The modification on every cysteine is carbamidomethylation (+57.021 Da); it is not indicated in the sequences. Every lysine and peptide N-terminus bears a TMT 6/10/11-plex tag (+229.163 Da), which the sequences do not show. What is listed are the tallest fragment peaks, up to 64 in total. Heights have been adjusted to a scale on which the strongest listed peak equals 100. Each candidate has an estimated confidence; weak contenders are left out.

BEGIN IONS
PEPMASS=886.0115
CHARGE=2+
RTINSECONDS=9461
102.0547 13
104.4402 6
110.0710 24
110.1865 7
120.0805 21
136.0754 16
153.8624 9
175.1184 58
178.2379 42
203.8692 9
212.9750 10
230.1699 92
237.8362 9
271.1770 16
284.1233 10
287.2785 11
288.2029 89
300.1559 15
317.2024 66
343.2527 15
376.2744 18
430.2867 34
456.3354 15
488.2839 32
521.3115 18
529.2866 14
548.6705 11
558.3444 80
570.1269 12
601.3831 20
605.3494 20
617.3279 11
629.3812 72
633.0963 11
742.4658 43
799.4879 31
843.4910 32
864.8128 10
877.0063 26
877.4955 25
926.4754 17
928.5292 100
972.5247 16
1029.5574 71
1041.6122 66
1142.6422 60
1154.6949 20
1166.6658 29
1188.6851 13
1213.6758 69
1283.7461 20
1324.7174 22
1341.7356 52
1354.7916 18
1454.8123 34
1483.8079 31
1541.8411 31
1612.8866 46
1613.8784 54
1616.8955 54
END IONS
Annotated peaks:
175.1184: y1
288.2029: y2
488.2839: y4
617.3279: y5
843.4910: y7
1029.5574: y9
1142.6422: y10
1213.6758: y11
1341.7356: y12
1454.8123: y13
317.2024: b1
430.2867: b2
558.3444: b3
629.3812: b4
742.4658: b5
799.4879: b6
928.5292: b7
1041.6122: b8
1154.6949: b9
1283.7461: b10
1483.8079: b12
271.1770: y2-NH3
1324.7174: y12-NH3
601.3831: a4
877.0063: precursor-H2O(2+)
877.4955: precursor-NH3(2+)
300.1559: int. LGE
102.0547: imm E
230.1699: cleaved tag
Candidate sequences:
  SLQALGEIIEAELR (99%)
PTMs: only the fixed ones
Molecular formula: C75[13C]4H136N19[15N]O25
Calculated mass: 1770.0090 Da
Precursor error: -0.3 ppm
Cleavages seen: 12 of 13
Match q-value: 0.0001
Precursor neutral mass: 1770.008 Da
Order taken from the database: A11-E12

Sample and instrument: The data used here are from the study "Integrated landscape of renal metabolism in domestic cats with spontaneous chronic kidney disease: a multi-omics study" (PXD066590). Sample: Felis catus. The sample: material: kidney medulla. Proteolysis was carried out with trypsin. Data acquired on Orbitrap Fusion Lumos.